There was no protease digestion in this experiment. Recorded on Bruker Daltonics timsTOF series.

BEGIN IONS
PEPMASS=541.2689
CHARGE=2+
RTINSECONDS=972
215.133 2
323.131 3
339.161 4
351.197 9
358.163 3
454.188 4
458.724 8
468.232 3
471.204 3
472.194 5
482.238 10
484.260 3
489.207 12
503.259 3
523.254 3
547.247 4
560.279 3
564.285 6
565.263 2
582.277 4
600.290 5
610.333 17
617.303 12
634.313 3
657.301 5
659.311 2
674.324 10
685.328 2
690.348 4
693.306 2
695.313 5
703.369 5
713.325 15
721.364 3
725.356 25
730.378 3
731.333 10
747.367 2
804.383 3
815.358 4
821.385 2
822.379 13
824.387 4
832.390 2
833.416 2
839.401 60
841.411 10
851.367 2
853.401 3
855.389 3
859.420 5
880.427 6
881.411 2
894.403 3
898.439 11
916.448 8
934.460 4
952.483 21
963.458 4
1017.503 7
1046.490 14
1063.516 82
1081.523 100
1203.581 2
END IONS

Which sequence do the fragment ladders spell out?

In neutral form, the 2+ precursor at m/z 541.2689 has a mass of 1080.523 Da.

With water plus a proton (19.018) as the starting point, the y ladder from the C-terminus reads:
y 351.197: +332.179 = an unread stretch
y 482.238: +131.041 = M
y 610.333: +128.095 = K
y 725.356: +115.023 = D
y 839.401: +114.045 = N
y 952.483: +113.082 = L/I
Subtract the last y ion from the whole peptide (MH+): 129.05 = E

The b series is read from the N-terminus and starts from a proton (1.007):
b 472.194: +471.187 = an unread stretch
b 600.290: +128.096 = K
b 731.333: +131.043 = M
b 859.420: +128.087 = K
b 916.448: +57.028 = G
Remainder from the last b ion to MH+ minus water: 147.07 = F

The matched sequence, ELNDKMKGF, has a theoretical mass of 1080.527 Da. These steps cannot tell L from I.

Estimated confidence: very strong
Fragment annotation: [(351.197, "y3"), (482.238, "y4"), (610.333, "y5"), (725.356, "y6"), (839.401, "y7"), (952.483, "y8"), (472.194, "b4"), (600.290, "b5"), (731.333, "b6"), (859.420, "b7"), (916.448, "b8"), (458.724, "b8++"), (821.385, "y7-H2O"), (822.379, "y7-NH3"), (934.460, "y8-H2O"), (468.232, "y8-NH3++"), (339.161, "b3-H2O"), (454.188, "b4-H2O"), (582.277, "b5-H2O"), (713.325, "b6-H2O"), (841.411, "b7-H2O"), (898.439, "b8-H2O"), (215.133, "a2"), (1081.523, "precursor"), (358.163, "internal NDK"), (489.207, "internal NDKM"), (503.259, "internal DKMK")]